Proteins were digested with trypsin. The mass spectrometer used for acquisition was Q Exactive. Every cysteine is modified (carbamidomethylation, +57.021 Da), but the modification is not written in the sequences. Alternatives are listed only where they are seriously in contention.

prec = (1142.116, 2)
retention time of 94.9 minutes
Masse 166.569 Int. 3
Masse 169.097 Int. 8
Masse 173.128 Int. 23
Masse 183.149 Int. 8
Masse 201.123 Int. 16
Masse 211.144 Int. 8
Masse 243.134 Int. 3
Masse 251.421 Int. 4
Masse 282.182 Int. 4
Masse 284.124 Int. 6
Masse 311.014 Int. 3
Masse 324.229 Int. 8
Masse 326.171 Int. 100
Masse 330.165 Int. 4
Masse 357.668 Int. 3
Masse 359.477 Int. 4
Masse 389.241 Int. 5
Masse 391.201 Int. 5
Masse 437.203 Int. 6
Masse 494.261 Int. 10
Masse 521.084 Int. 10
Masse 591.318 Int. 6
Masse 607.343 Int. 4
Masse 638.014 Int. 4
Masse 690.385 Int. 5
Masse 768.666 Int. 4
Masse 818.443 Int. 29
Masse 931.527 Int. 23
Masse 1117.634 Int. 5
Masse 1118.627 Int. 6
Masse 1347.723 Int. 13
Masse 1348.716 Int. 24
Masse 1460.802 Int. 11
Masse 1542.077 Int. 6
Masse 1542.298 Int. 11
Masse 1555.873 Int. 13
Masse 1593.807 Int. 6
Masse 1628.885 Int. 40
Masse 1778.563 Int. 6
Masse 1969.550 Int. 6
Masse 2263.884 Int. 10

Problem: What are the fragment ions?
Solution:
389.241 → y3+ +LEK
591.318 → y5+ +AM
690.385 → y6+ +V
818.443 → y8+ +GA
931.527 → y9+ +L
1117.634 → y11+ +SV
1347.723 → y13+ +TE
1460.802 → y14+ +I
1628.885 → y16+ +PA
201.123 → b2+ +SL
330.165 → b3+ +E
173.128 → a2+
282.182 → int. PAI
284.124 → int. DPA
326.171 → int. PLD
494.261 → int. PLDPA
607.343 → int. PLDPAI

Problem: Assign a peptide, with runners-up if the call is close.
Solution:
#1 SLEPLDPAITESVLGAVAMLEK, 99%